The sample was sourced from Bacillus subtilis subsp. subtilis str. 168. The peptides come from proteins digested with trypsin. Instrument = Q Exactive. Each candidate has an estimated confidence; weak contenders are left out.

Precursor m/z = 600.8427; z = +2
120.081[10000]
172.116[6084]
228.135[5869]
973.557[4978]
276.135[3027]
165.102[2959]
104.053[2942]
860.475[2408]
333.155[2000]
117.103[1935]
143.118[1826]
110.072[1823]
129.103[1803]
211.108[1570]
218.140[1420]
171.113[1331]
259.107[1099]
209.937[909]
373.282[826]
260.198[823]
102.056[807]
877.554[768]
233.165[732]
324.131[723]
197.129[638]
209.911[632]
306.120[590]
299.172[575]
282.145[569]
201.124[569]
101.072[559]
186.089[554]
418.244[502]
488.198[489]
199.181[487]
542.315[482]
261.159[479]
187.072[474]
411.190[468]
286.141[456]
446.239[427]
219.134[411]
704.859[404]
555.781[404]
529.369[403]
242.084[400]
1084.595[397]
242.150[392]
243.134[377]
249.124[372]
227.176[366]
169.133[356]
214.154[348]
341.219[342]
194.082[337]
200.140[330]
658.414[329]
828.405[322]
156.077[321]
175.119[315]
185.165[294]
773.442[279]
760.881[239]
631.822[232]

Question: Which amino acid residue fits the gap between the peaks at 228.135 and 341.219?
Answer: Delta = 113.084; match: leucine or isoleucine (L/I) (residue mass 113.084).

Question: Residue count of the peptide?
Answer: A total of 11 residues.

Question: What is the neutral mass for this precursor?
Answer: With 1.00728 as the proton mass, (m/z − 1.00728) × 2 = 1199.671 Da.

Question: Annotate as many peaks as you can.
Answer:
mz,ion
228.135,b2
973.557,y9
860.475,y8
129.103,y1-18
211.108,b2-17
373.282,y3
260.198,y2
102.056,immonium E
101.072,immonium Q
286.141,EGV internal
529.369,y5
1084.595,y10-17
341.219,b3
200.140,a2
658.414,y6
828.405,b8
773.442,y7

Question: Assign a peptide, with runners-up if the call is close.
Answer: VQISDEGVLLK - 0.99

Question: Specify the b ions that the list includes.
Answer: b2, b3 and b8.

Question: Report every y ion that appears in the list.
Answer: y2, y3, y5, y6, y7, y8 and y9.

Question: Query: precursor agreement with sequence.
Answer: The theoretical m/z is 600.8454, which gives an error of -4.4 ppm.

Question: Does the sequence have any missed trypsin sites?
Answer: No missed cleavages.